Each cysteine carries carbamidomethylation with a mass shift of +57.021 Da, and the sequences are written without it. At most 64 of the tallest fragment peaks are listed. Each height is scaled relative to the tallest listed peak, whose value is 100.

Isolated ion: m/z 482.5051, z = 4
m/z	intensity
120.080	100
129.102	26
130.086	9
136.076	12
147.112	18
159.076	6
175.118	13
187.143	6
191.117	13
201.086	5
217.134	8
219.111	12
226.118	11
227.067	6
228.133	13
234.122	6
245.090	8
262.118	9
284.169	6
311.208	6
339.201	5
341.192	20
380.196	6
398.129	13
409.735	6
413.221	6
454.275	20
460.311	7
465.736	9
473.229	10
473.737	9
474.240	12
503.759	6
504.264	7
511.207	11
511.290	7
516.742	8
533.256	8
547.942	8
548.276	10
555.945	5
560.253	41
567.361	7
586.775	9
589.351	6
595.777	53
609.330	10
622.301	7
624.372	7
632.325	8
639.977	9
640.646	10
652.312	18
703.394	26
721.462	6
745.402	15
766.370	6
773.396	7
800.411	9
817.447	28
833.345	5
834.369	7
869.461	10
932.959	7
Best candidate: ITAPGALLASSSSSSEHRR
Confidence: 90%
Other contenders: n/a
Modified residues: none | Chemical formula: C79H135N27O29 | Monoisotopic mass: 1925.9919 Da | Matched intensity: 26% | Backbone bonds with an ion: 8 of 18 | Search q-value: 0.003 | Measured neutral mass: 1925.991 Da
Peak labels: 175.118 is y1, 187.143 is a2, 226.118 is APG internal, 339.201 is PGAL internal, 473.229 is y8(2+), 511.290 is b6, 516.742 is y9(2+), 547.942 is y16(3+), 548.276 is y16(3+) M+1, 560.253 is y10(2+), 586.775 is y11-H2O(2+), 595.777 is y11(2+), 624.372 is b7, 652.312 is y12(2+)

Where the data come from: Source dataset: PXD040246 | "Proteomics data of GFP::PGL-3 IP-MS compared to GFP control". Organism: Caenorhabditis elegans. Recorded for this sample: material: embryos; treatment: heat stress (26 °C); extract: GFP-Trap immunoprecipitation. Proteolysis: trypsin. Fragmentation: HCD; instrument: Orbitrap Exploris 480.